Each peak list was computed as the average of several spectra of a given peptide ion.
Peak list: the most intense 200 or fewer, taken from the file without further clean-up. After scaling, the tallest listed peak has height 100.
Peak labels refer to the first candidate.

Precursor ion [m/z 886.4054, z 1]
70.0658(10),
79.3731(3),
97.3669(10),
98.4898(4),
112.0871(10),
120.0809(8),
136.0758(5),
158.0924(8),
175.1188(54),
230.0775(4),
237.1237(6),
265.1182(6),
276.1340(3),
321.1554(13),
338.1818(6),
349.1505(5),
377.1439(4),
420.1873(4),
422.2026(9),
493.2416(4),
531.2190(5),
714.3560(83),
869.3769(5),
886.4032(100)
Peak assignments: 175.1188 (y1 +R), 338.1818 (y2 +Y), 714.3560 (y6), 230.0775 (b3 +GN(deam)G), 377.1439 (b4 +F), 493.2416 (y4-17), 531.2190 (b6-18), 349.1505 (a4), 869.3769 (p-17), 886.4032 (p), 237.1237 (TY-28 internal), 265.1182 (TY internal), 276.1340 (GFA internal), 112.0871 (imm R-17), 120.0809 (imm F), 136.0758 (imm Y)
Candidates:
- GN(deam)GFATYR, probability 99%
Mods: deamidation on N2
Elemental formula: C39H55N11O13
Monoisotopic mass: 885.3981 Da
Share of listed intensity explained: 83%
Species: Escherichia coli

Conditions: This one is from Escherichia coli. Fragmentation method: HCD.